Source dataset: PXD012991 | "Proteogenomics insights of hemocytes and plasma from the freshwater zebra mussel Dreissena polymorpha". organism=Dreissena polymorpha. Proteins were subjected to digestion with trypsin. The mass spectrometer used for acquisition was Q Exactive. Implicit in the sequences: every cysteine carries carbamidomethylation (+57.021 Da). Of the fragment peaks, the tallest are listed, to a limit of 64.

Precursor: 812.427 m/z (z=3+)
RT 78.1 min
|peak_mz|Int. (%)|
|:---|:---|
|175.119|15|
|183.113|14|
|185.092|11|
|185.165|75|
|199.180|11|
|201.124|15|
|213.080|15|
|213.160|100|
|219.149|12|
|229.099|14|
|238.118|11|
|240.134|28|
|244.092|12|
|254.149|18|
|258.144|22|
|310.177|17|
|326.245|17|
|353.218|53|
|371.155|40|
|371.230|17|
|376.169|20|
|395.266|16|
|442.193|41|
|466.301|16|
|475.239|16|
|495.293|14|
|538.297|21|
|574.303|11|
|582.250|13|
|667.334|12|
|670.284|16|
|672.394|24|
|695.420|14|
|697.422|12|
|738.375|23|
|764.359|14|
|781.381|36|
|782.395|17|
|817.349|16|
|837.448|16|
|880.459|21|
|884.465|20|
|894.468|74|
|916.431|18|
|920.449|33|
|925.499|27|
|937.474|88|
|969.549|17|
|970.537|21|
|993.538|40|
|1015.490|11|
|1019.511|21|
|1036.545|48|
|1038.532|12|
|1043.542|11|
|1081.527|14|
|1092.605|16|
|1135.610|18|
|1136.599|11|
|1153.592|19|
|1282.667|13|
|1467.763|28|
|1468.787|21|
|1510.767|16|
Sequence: VIISAPSADAPMFVVGVNEGK[+43.0058]YK
Estimated probability: 0.90
Lower-ranked matches: n/a
Modified residues: carbamylation on K21 | Molecular formula: C110H175N27O33S | Calculated mass: 2434.2566 Da | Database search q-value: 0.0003 | Source protein: Glyceraldehyde-3-phosphate dehydrogenase (DPMN_123012, A0A9D4GTI0) | Location: 119-141 | Species: Dreissena polymorpha | Order not shown by the fragments: V1-I2, S4-A10, P11-M12, G20-K21, Y22-K23
Assigned peaks: [(310.177, "y2 +YK"), (538.297, "y4 +GK[+43.0058]"), (667.334, "y5 +E"), (781.381, "y6 +N"), (880.459, "y7 +V"), (937.474, "y8 +G"), (1036.545, "y9 +V"), (1135.610, "y10 +V"), (1282.667, "y11 +F"), (1510.767, "y13 +PM"), (213.160, "b2 +VI"), (326.245, "b3 +I"), (925.499, "b10"), (1153.592, "b12 +PM"), (764.359, "y6-NH3"), (920.449, "y8-NH3"), (1019.511, "y9-NH3"), (782.395, "y14-H2O(2+)"), (395.266, "b4-H2O"), (466.301, "b5-H2O"), (185.165, "a2"), (183.113, "int(IS-H2O)"), (185.092, "int(PS)"), (201.124, "int(IS)"), (229.099, "int(PM)"), (244.092, "int(NE)"), (371.155, "int(PSAD)"), (376.169, "int(PMF)"), (442.193, "int(PSADA)"), (475.239, "int(PMFV)"), (574.303, "int(PMFVV)")]